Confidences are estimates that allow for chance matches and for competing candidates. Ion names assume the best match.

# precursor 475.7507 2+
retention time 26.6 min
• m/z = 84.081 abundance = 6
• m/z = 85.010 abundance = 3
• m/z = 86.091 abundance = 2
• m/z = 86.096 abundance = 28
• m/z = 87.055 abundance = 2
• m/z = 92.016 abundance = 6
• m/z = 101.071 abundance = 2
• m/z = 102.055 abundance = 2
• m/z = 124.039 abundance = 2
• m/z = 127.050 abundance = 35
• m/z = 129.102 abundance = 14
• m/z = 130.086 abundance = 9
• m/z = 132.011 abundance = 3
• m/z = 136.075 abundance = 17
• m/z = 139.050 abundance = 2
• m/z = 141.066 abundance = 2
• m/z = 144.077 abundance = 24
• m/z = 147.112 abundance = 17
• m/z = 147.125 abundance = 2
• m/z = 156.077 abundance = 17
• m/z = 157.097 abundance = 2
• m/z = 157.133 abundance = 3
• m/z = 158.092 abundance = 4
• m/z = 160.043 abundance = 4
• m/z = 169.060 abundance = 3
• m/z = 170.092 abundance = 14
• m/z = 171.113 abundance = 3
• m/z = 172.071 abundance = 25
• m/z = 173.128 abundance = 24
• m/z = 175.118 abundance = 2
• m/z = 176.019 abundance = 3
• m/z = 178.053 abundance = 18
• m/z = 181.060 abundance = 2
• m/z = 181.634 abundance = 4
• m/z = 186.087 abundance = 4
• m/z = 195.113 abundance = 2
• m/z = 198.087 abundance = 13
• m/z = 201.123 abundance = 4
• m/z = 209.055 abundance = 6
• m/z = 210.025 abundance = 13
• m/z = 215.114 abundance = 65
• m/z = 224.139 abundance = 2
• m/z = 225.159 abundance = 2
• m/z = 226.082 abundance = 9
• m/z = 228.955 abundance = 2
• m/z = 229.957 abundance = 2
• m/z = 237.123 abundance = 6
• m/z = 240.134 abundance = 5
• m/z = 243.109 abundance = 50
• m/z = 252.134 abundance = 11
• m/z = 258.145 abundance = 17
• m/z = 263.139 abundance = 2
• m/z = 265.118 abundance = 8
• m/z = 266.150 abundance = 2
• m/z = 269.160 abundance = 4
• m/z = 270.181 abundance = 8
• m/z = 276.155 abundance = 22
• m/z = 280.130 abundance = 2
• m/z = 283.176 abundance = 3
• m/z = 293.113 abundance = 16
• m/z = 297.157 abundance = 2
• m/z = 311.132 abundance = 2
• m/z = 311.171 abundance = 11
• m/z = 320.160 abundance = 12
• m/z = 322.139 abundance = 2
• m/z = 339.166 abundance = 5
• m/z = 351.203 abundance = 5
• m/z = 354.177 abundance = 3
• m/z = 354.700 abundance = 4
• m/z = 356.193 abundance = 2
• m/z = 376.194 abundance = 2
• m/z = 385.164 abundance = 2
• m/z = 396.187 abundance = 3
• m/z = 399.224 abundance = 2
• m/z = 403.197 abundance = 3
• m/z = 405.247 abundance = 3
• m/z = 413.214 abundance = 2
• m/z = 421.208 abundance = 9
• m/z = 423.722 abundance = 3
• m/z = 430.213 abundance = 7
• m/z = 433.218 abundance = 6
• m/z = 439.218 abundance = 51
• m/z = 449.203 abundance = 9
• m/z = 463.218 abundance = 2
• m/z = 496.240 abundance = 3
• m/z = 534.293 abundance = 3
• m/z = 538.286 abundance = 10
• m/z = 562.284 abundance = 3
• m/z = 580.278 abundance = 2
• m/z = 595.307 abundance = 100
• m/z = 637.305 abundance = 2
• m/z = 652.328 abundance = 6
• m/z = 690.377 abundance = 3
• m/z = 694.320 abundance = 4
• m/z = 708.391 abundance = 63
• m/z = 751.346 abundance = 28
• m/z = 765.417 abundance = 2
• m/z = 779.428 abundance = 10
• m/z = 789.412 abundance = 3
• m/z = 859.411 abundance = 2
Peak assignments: 147.112 = y1 +K, 496.240 = y4 +DYA, 595.307 = y5 +V, 708.391 = y6 +L, 354.700 = y6^2, 765.417 = y7 +G, 186.087 = b1 +(+57.02)-Q, 243.109 = b2 +G, 356.193 = b3 +L, 129.102 = y1-18, 130.086 = y1-17, 201.123 = y2-17, 690.377 = y6-18, 226.082 = b2-17, 339.166 = b3-17, 158.092 = a1, 215.114 = a2, 270.181 = int. GLV, 449.203 = int. VDYA, 84.081 = Imm-K-17, 86.096 = Imm-L/I, 101.071 = Imm-Q, 136.075 = Imm-Y
Best candidate: (+57.02)-QGLVDYAK [0.85]
Mods: carbamidomethylation on the N-terminus
Elemental formula: C42H67N11O14
Matched intensity: 44%
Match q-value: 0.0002
Source protein: Large ribosomal subunit protein uL10m (Mrpl10, Q3TBW2)
Protein positions: 189-196

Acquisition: Sample from Mus musculus. Conditions of this sample: material: keratinocytes; genotype: Cre-inducible TurboID-MAP3K1 transgenic. Digestion enzyme: trypsin. Tandem mass spectra were obtained on Orbitrap Eclipse by means of HCD fragmentation.